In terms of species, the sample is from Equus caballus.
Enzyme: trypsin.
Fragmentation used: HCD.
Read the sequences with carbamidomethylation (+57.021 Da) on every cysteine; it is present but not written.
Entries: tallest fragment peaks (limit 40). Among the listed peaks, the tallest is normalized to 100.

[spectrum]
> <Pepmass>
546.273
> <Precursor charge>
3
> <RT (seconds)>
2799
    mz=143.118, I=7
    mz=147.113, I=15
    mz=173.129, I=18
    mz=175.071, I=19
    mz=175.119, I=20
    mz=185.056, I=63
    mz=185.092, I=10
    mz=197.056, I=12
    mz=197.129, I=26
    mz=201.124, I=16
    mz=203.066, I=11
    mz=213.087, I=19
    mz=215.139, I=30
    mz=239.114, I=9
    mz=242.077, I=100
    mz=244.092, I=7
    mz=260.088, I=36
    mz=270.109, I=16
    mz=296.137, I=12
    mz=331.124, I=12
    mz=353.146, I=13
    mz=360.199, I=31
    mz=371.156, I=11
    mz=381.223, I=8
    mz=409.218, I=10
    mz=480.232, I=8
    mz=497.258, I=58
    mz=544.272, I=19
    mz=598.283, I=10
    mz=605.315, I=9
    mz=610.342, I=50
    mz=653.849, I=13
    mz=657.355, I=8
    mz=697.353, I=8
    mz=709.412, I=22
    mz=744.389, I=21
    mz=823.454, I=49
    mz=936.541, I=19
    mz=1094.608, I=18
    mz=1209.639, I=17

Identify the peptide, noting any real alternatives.
DSGAPDGTLNVIHGQR, probability 0.99

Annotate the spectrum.
mz,ion
175.071,a_2+
175.119,y_1+
185.056,b_2-H2O+
185.092,internal-PD-CO
197.129,internal-TL-H2O
203.066,b_2+
213.087,internal-PD
215.139,internal-TL
242.077,b_3-H2O+
260.088,b_3+
270.109,internal-PDG
331.124,b_4+
360.199,y_3+
371.156,internal-PDGT
480.232,y_4-NH3+
497.258,y_4+
598.283,internal-PDGTLN
605.315,y_11++
610.342,y_5+
653.849,y_12++
709.412,y_6+
823.454,y_7+
936.541,y_8+
1094.608,y_10+
1209.639,y_11+

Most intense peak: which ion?
m/z 242.077 is due to b_3-H2O+, that is, the first 3 residues (DSG), charge 1+ after loss of water.